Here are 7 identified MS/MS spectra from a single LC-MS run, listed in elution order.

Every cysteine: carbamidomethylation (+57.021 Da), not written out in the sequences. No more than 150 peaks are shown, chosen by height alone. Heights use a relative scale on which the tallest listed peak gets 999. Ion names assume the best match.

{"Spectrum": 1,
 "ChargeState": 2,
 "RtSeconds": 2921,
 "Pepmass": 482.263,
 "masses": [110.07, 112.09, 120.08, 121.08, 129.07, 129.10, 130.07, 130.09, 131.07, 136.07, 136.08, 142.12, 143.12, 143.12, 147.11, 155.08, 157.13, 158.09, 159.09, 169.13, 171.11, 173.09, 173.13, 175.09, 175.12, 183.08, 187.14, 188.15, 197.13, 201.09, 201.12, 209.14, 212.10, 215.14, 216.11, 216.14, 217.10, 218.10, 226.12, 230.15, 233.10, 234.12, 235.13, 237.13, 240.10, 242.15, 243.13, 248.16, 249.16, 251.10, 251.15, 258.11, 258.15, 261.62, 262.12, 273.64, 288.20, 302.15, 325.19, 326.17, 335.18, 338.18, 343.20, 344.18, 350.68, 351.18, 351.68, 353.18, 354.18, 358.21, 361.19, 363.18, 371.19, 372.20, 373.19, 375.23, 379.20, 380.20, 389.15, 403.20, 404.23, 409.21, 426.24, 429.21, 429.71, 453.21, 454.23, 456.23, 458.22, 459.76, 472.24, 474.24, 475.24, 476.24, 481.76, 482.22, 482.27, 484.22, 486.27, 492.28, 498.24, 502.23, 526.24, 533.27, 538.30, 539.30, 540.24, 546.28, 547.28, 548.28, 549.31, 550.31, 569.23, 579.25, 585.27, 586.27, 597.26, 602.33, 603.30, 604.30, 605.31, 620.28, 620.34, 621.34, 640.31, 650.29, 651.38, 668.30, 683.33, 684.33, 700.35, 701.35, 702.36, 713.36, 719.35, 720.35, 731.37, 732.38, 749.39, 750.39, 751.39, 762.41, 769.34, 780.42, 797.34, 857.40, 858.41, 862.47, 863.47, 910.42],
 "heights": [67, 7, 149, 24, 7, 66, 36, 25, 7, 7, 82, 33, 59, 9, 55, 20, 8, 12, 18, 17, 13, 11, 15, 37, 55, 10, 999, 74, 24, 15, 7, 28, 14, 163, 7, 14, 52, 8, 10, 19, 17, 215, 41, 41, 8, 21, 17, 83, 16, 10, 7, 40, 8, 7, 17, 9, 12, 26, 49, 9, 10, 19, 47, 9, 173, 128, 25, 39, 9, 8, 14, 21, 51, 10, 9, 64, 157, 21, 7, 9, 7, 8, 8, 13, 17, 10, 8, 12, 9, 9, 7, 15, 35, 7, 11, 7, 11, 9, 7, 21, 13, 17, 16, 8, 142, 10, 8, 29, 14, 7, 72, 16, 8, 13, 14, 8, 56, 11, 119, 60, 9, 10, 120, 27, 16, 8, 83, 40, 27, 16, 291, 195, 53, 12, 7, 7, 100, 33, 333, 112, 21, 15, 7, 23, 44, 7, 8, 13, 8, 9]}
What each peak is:
147.11  y_1 +K
248.16  y_2 +T
379.20  y_3 +M
492.28  y_4 +I
549.31  y_5 +G
620.34  y_6 +A
749.39  y_7 +E
862.47  y_8 +I
215.14  b_2 +TI
344.18  b_3 +E
472.24  b_5 +AG
129.10  y_1-H2O
130.09  y_1-NH3
230.15  y_2-H2O
361.19  y_3-H2O
602.33  y_6-H2O
731.37  y_7-H2O
197.13  b_2-H2O
326.17  b_3-H2O
454.23  b_5-H2O
187.14  a_2
129.07  internal-AG
143.12  internal-GI-CO
171.11  internal-GI
173.09  internal-EA-CO
183.08  internal-EA-H2O
201.09  internal-EA
233.10  internal-MT
240.10  internal-EAG-H2O
242.15  internal-AGI
243.13  internal-IE
258.11  internal-EAG
302.15  internal-GIM
371.19  internal-IEAG
373.19  internal-AGIM
403.20  internal-GIMT
188.15  a_2 13C
216.14  b_2 13C
249.16  y_2 13C
372.20  internal-IEAG 13C
380.20  y_3 13C
550.31  y_5 13C
621.34  y_6 13C
732.38  y_7-H2O 13C
750.39  y_7 13C
751.39  y_7 13C2
863.47  y_8 13C
Assignment: TIEAGIMTK - 99%
Probable co-eluting peptide: HVSESGAELYSIR (3+), giving y_1 175.12, b_2 237.13, y_2 288.20, y_3 375.23, b_4 453.21, y_4 538.30, b_5 540.24, b_6 597.26, y_5 651.38, b_7 668.30, y_6 780.42, b_8 797.34, b_9 910.42

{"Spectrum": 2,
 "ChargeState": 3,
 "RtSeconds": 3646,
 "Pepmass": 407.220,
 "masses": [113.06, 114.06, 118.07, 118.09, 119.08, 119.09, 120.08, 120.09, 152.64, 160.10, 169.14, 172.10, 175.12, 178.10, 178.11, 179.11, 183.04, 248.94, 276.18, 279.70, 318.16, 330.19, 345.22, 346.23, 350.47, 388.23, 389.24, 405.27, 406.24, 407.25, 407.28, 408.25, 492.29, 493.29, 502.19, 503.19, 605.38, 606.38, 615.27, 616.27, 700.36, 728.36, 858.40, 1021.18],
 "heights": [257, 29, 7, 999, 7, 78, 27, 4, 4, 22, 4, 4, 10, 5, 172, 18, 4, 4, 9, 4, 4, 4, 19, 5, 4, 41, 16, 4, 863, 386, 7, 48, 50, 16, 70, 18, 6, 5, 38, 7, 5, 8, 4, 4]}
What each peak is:
175.12  y_1 +R
345.22  y_3 +GL
492.29  y_4 +F
605.38  y_5 +I
502.19  b_4
615.27  b_5 +I
728.36  b_6 +I
858.40  b_7-NH3
700.36  a_6
120.08  F immonium
346.23  y_3 13C
493.29  y_4 13C
503.19  b_4 13C
616.27  b_5 13C
Assignment: DRDDIIFGLR - 90%

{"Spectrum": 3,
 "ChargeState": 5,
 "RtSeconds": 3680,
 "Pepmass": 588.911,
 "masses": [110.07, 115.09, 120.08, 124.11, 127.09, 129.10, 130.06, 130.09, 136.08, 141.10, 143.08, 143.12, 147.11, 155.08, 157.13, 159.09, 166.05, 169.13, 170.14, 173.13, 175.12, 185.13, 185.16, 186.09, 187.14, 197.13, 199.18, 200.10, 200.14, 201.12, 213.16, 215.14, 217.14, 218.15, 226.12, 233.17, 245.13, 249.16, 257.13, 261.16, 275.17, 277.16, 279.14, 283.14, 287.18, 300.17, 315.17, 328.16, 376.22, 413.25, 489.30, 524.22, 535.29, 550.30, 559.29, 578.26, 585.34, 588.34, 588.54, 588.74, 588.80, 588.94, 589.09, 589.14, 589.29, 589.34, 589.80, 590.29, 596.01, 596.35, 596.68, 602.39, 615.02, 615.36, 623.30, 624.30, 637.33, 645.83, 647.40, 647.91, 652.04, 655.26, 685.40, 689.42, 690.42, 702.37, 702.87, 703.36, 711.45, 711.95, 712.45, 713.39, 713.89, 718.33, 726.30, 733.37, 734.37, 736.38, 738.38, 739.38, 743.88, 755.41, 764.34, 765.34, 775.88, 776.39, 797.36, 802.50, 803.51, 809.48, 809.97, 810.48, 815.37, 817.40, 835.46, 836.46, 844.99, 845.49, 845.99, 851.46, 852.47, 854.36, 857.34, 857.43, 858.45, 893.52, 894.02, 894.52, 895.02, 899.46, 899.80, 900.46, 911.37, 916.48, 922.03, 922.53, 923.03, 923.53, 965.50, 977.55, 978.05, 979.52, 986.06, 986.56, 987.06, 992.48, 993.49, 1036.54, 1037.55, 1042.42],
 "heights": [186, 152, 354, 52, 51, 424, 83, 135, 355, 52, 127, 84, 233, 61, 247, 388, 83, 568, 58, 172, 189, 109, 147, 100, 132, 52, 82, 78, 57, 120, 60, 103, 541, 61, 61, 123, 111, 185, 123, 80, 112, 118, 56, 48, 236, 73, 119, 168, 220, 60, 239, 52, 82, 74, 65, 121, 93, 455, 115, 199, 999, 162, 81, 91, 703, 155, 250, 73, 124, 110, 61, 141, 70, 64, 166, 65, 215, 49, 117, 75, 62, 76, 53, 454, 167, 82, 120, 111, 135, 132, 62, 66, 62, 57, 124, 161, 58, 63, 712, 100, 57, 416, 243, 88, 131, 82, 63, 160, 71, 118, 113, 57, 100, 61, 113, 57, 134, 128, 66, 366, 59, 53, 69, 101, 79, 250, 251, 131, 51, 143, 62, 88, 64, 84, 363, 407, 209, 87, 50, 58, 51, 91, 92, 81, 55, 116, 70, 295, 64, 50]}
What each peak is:
147.11  y_1 +K
218.15  y_2 +A
275.17  y_3 +G
376.22  y_4 +T
489.30  y_5 +L
602.39  y_6 +L
689.42  y_7 +S
802.50  y_8 +L
809.48  y_15++
844.99  y_16++ +A
893.52  y_17++ +P
596.01  y_17+++
922.03  y_18++ +G
615.02  y_18+++
986.06  y_19++ +Q
245.13  b_2 +IM
578.26  b_11++
129.10  y_1-H2O
130.09  y_1-NH3
200.14  y_2-H2O
201.12  y_2-NH3
977.55  y_19-NH3++
217.14  a_2
226.12  internal-GPA
257.13  internal-AQG
283.14  internal-QGP
110.07  H immonium
596.35  y_17+++ 13C
596.68  y_17+++ 13C2
690.42  y_7 13C
803.51  y_8 13C
809.97  y_15++ 13C
810.48  y_15++ 13C2
845.49  y_16++ 13C
845.99  y_16++ 13C2
894.02  y_17++ 13C
894.52  y_17++ 13C2
895.02  y_17++ 13C3
922.53  y_18++ 13C
923.03  y_18++ 13C2
923.53  y_18++ 13C3
978.05  y_19-NH3++ 13C
986.56  y_19++ 13C
987.06  y_19++ 13C2
Assignment: IMNGTHNMAQGPAMSRKEALLSLLTGAK - 99%

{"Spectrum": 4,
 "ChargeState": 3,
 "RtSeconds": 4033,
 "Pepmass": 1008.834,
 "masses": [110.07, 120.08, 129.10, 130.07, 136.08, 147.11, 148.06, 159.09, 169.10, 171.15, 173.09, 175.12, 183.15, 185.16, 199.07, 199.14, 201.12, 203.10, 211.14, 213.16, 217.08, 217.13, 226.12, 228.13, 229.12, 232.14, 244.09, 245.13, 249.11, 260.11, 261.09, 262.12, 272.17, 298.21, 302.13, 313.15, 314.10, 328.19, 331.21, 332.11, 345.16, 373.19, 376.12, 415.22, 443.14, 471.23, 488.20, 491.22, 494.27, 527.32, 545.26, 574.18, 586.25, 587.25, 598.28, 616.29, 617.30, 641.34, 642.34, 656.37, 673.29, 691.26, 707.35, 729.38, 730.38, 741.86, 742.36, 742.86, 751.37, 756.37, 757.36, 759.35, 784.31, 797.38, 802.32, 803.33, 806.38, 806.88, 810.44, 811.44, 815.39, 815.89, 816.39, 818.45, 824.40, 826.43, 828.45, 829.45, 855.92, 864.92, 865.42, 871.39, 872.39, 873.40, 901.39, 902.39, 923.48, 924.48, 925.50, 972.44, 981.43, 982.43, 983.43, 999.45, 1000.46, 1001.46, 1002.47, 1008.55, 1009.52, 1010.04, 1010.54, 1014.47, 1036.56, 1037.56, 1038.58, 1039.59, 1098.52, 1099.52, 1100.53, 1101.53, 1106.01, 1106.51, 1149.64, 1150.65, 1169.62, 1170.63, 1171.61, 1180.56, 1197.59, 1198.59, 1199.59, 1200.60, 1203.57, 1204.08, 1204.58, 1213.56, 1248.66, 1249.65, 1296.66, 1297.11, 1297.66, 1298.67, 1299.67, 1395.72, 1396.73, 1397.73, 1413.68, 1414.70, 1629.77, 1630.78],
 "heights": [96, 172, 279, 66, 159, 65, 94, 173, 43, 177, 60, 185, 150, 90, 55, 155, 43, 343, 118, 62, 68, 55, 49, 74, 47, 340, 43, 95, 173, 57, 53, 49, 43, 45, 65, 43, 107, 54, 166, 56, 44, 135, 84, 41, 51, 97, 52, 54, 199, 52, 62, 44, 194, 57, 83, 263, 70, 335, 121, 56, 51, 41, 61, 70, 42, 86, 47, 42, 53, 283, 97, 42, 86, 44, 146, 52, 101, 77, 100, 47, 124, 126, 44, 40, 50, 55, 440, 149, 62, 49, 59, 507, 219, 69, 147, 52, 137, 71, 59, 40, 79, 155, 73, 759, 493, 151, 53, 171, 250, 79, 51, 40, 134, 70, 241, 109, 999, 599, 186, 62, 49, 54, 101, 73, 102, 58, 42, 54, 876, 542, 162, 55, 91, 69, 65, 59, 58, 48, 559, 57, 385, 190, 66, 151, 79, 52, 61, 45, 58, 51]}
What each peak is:
175.12  y_1 +R
232.14  y_2 +G
331.21  y_3 +V
494.27  y_4 +Y
641.34  y_5 +F
756.37  y_6 +D
871.39  y_7 +D
999.45  y_8 +Q
1098.52  y_9 +V
1197.59  y_10 +V
1296.66  y_11 +V
1395.72  y_12 +V
213.16  b_2 +VI
527.32  b_5 +KGE
656.37  b_6 +E
828.45  b_8 +TA
925.50  b_9 +P
1038.58  b_10 +I
1169.62  b_11 +M
1413.68  b_13 +ED
707.35  b_13++
1629.77  b_15 +SE
815.39  b_15++
864.92  b_16++ +V
981.43  y_8-H2O
982.43  y_8-NH3
491.22  y_8-H2O++
1180.56  y_10-NH3
810.44  b_8-H2O
741.86  b_14-H2O++
806.38  b_15-H2O++
855.92  b_16-H2O++
185.16  a_2
169.10  internal-AP
171.15  internal-VV-CO
173.09  internal-TA
183.15  internal-PI-CO
199.07  internal-SE-H2O
199.14  internal-VV
201.12  internal-EV-CO
211.14  internal-PI
217.08  internal-SE
228.13  internal-VQ
229.12  internal-EV
244.09  internal-QD
261.09  internal-ME
298.21  internal-VVV
302.13  internal-ETA
314.10  internal-EDS-H2O
328.19  internal-EVV
332.11  internal-EDS
376.12  internal-MED
415.22  internal-SEVV
471.23  internal-PIME
586.25  internal-PIMED
120.08  F immonium
136.08  Y immonium
587.25  internal-PIMED 13C
642.34  y_5 13C
742.36  b_14-H2O++ 13C
742.86  b_14-H2O++ 13C2
806.88  b_15-H2O++ 13C
811.44  b_8-H2O 13C
815.89  b_15++ 13C
816.39  b_15++ 13C2
829.45  b_8 13C
865.42  b_16++ 13C
872.39  y_7 13C
873.40  y_7 13C2
983.43  y_8-NH3 13C
1000.46  y_8 13C
1001.46  y_8 13C2
1039.59  b_10 13C
1099.52  y_9 13C
1100.53  y_9 13C2
1101.53  y_9 13C3
1170.63  b_11 13C
1198.59  y_10 13C
1199.59  y_10 13C2
1200.60  y_10 13C3
1297.66  y_11 13C
1298.67  y_11 13C2
1299.67  y_11 13C3
1396.73  y_12 13C
1397.73  y_12 13C2
1414.70  b_13 13C
1630.78  b_15 13C
Assignment: VIKGEETAPIMEDSEVVVVQDDFYVGR - 99%

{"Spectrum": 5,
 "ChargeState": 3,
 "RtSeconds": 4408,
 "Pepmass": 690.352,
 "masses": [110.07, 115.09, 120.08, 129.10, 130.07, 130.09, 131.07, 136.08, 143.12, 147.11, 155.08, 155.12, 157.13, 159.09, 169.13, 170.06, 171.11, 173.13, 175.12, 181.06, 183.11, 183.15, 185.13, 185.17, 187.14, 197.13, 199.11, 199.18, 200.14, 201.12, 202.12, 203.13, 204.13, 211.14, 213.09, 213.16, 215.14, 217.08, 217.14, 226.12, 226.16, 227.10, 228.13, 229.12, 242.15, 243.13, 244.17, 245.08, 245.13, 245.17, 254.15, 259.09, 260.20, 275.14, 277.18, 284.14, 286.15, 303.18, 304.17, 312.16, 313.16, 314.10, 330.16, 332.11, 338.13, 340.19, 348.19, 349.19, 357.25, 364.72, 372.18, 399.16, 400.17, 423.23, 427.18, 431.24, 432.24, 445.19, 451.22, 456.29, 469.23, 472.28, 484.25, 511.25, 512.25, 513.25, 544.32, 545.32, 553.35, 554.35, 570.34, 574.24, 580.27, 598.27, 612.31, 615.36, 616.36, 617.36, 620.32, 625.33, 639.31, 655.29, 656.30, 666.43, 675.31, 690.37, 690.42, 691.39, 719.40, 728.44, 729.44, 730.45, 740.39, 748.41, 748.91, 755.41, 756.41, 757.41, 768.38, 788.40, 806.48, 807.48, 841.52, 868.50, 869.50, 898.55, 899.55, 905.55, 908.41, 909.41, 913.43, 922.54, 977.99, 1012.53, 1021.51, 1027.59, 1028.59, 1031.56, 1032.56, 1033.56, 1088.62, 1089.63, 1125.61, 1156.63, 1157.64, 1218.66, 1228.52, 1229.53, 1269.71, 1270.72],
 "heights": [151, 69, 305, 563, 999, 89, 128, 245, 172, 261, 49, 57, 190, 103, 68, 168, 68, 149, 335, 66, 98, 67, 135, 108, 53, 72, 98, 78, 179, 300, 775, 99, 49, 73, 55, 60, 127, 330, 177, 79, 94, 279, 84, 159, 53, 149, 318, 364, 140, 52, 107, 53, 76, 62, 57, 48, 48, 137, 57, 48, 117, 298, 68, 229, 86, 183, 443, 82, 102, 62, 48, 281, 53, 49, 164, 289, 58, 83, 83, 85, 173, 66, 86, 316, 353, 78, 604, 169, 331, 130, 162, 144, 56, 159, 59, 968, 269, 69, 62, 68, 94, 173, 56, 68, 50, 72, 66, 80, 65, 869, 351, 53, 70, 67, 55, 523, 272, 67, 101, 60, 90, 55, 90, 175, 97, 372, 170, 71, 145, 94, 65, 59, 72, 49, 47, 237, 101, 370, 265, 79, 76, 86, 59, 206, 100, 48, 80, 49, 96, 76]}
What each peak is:
175.12  y_1 +R
303.18  y_2 +Q
431.24  y_3 +Q
544.32  y_4 +L
615.36  y_5 +A
728.44  y_6 +L
364.72  y_6++
841.52  y_7 +I
898.55  y_8 +G
1027.59  y_9 +E
1156.63  y_10 +E
1269.71  y_11 +L
748.41  y_13++ +PE
245.08  b_2 +DE
332.11  b_3 +S
445.19  b_4 +L
574.24  b_5 +E
1228.52  b_11
286.15  y_2-NH3
314.10  b_3-H2O
427.18  b_4-H2O
217.08  a_2
340.19  internal-LEP
372.18  internal-ELE
469.23  internal-LEPE
598.27  internal-PELEE
655.29  internal-PELEEG
432.24  y_3 13C
545.32  y_4 13C
616.36  y_5 13C
617.36  y_5 13C2
656.30  internal-PELEEG 13C
729.44  y_6 13C
730.45  y_6 13C2
748.91  y_13++ 13C
899.55  y_8 13C
1028.59  y_9 13C
1157.64  y_10 13C
1229.53  b_11 13C
1270.72  y_11 13C
Assignment: DESLEPELEEGILALQQR - 99%

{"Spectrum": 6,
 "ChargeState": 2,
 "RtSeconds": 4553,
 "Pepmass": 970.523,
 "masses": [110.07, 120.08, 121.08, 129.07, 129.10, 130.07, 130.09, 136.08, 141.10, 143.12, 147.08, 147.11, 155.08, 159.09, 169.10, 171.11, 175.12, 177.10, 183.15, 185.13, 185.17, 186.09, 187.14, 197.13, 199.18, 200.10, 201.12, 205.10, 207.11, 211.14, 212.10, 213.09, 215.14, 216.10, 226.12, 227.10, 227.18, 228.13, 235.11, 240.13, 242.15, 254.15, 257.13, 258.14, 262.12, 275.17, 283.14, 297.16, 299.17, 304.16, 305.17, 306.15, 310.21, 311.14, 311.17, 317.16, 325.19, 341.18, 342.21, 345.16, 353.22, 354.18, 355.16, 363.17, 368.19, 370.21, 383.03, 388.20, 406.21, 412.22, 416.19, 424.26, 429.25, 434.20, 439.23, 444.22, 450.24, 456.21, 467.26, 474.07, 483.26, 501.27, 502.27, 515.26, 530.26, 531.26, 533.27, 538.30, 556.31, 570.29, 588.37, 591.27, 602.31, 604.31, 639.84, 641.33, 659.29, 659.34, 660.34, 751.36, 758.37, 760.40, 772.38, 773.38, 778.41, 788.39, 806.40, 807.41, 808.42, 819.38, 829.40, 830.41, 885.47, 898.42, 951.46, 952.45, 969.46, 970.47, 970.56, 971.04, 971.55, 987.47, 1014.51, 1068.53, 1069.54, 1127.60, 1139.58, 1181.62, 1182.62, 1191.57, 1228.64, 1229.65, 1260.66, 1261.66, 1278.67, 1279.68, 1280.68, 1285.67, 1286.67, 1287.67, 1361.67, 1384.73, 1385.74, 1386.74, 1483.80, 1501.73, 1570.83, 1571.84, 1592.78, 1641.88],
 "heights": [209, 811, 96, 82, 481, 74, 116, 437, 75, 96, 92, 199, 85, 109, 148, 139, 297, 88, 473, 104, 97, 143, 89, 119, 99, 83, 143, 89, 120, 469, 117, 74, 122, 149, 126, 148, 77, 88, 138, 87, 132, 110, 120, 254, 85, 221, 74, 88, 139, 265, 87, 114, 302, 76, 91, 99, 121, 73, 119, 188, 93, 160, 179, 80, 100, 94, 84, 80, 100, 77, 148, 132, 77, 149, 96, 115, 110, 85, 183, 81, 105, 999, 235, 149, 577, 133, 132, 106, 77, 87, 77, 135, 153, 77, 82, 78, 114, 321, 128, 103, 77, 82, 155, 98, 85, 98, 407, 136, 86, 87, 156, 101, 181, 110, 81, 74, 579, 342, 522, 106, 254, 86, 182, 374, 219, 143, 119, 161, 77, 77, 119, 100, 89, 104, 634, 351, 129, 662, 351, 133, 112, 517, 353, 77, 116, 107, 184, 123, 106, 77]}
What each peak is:
175.12  y_1 +R
304.16  y_2 +E
530.26  y_4 +PE
772.38  y_6 +LE
885.47  y_7 +L
1014.51  y_8 +E
1127.60  y_9 +L
1228.64  y_10 +T
1285.67  y_11 +G
1384.73  y_12 +V
1483.80  y_13 +V
1570.83  y_14 +S
1641.88  y_15 +A
186.09  b_3 +GGA
299.17  b_4 +L
370.21  b_5 +A
556.31  b_7 +SV
439.23  b_6-H2O
538.30  b_7-H2O
342.21  a_5
240.13  internal-ASV-H2O
242.15  internal-GAL
258.14  internal-ASV
305.17  y_2 13C
531.26  y_4 13C
773.38  y_6 13C
1229.65  y_10 13C
1286.67  y_11 13C
1287.67  y_11 13C2
1385.74  y_12 13C
1386.74  y_12 13C2
1571.84  y_14 13C
Assignment: GGALASVVGTLELLEPEER - 99%
Probable co-eluting peptide: GASFAVAFMAHTGIGTLPIVYFGTPEQK (3+), giving b_2 129.07, y_1 147.11, b_3 216.10, y_2 275.17, b_4 363.17, b_5 434.20, y_4 501.27, b_6 533.27, y_5 602.31, b_7 604.31, y_6 659.34, y_7 806.40, y_8 969.46, y_9 1068.53, y_10 1181.62, b_12 1191.57, y_11 1278.67, b_14 1361.67

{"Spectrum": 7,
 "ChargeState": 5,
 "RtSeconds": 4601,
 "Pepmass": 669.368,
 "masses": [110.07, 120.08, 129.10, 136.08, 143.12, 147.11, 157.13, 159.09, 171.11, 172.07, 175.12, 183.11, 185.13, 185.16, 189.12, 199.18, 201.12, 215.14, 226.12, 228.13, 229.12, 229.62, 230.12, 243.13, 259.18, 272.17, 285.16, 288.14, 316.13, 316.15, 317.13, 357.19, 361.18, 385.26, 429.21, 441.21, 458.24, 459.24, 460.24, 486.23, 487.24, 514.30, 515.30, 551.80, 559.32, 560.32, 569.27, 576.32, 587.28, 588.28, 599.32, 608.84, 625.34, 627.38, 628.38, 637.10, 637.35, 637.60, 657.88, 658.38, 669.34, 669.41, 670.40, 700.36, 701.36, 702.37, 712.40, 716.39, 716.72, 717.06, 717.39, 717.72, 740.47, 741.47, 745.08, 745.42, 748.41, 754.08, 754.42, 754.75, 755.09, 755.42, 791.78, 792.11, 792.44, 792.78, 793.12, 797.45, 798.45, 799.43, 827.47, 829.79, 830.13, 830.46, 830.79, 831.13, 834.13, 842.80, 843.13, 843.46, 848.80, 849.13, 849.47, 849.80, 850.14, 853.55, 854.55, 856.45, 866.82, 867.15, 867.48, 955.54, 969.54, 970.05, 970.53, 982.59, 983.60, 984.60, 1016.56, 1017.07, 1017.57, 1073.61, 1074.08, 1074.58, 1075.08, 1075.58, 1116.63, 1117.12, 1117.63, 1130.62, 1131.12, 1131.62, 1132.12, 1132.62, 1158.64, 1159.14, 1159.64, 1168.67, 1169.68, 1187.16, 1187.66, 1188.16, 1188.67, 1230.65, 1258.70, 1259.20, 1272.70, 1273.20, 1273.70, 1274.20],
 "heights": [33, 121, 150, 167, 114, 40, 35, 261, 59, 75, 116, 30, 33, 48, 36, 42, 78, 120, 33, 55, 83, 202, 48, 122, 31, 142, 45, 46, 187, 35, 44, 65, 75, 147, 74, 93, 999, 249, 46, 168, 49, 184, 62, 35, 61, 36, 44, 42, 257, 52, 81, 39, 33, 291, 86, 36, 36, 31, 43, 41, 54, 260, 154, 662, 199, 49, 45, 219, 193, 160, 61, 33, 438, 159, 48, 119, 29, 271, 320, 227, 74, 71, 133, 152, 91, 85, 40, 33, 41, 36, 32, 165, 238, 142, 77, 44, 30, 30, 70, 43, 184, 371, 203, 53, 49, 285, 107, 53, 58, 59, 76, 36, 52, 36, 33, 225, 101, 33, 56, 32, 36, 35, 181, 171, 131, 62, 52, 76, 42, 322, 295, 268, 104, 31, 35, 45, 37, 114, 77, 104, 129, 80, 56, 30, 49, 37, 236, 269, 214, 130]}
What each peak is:
175.12  y_1 +R
361.18  y_3 +GE
458.24  y_4 +P
229.62  y_4++
587.28  y_5 +E
700.36  y_6 +L
799.43  y_7 +V
856.45  y_8 +G
842.80  y_22+++
955.54  y_25+++ +KPL
229.12  b_2 +LD
316.15  b_3 +S
551.80  b_9++
657.88  b_11++ +IV
1074.08  b_18++
716.39  b_18+++
1130.62  b_19++ +I
754.08  b_19+++
1187.16  b_20++ +I
791.78  b_20+++
829.79  b_21+++ +N
1272.70  b_22++ +G
848.80  b_22+++
441.21  y_4-NH3
569.27  y_5-H2O
201.12  a_2
157.13  internal-AI-CO
172.07  internal-NG
185.13  internal-AI
215.14  internal-EI-CO
228.13  internal-IN
243.13  internal-EI
285.16  internal-ING
120.08  F immonium
136.08  Y immonium
230.12  y_4++ 13C
459.24  y_4 13C
460.24  y_4 13C2
588.28  y_5 13C
658.38  b_11++ 13C
701.36  y_6 13C
702.37  y_6 13C2
716.72  b_18+++ 13C
717.06  b_18+++ 13C2
717.39  b_18+++ 13C3
754.42  b_19+++ 13C
754.75  b_19+++ 13C2
755.09  b_19+++ 13C3
792.11  b_20+++ 13C
792.44  b_20+++ 13C2
792.78  b_20+++ 13C3
830.13  b_21+++ 13C
830.46  b_21+++ 13C2
830.79  b_21+++ 13C3
843.13  y_22+++ 13C
843.46  y_22+++ 13C2
849.13  b_22+++ 13C
849.47  b_22+++ 13C2
849.80  b_22+++ 13C3
1074.58  b_18++ 13C
1075.08  b_18++ 13C2
1075.58  b_18++ 13C3
1131.12  b_19++ 13C
1131.62  b_19++ 13C2
1132.12  b_19++ 13C3
1187.66  b_20++ 13C
1188.16  b_20++ 13C2
1188.67  b_20++ 13C3
1273.20  b_22++ 13C
1273.70  b_22++ 13C2
1274.20  b_22++ 13C3
Assignment: LDSYKPLREIVFESLREAIINGVLEPGER - 99%
Probable co-eluting peptide: AVWEILLEIPR (2+), giving b_2 171.11, y_2 272.17, b_3 357.19, y_3 385.26, b_4 486.23, y_4 514.30, b_5 599.32, y_5 627.38, b_6 712.40, y_6 740.47, y_7 853.55, y_8 982.59, y_9 1168.67

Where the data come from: Proteins were proteolysed with trypsin. Mass spectrometer Orbitrap Exploris 480, fragmentation HCD.